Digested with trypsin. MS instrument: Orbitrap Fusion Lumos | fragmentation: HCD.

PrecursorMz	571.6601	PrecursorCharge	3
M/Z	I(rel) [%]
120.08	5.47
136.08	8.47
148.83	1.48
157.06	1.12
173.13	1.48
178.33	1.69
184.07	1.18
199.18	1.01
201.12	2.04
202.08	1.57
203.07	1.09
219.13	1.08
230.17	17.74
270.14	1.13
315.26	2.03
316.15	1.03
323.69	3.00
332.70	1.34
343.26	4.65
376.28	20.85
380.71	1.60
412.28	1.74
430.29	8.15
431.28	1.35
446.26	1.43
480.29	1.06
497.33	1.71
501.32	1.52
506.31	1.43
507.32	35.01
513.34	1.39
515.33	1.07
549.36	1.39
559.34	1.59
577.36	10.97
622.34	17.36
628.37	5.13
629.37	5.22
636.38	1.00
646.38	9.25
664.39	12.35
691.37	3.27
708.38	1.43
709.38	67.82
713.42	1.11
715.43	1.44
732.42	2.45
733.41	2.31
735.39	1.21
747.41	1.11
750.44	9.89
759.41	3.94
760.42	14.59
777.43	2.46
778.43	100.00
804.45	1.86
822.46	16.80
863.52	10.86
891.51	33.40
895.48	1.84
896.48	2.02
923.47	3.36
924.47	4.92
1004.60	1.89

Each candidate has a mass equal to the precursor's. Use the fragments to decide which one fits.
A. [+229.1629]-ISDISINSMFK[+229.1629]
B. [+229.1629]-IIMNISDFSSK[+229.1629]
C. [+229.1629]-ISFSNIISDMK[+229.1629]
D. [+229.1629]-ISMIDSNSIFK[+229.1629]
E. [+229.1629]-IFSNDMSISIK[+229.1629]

C ([+229.1629]-ISFSNIISDMK[+229.1629]). Totals of matched b and y ions: 3 for A, 2 for B, 12 for C, 3 for D and 3 for E.

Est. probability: 99%
Fragment ions: imm F = 120.08, internal IS-CO = 173.13, internal SN-H2O = 184.07, internal IS = 201.12, internal SN = 202.08, internal SD = 203.07, tag ion = 230.17, a1 = 315.26, internal ISD = 316.15, b1 = 343.26, y1 = 376.28, b2-H2O = 412.28, b2 = 430.29, y2 = 507.32, a3 = 549.36, b3-H2O = 559.34, b3 = 577.36, y3 = 622.34, b4-H2O = 646.38, b4 = 664.39, y4-H2O = 691.37, y4 = 709.38, a5 = 750.44, b5-H2O = 760.42, b5 = 778.43, y5-H2O = 804.45, y5 = 822.46, a6 = 863.52, b6 = 891.51, b7 = 1004.60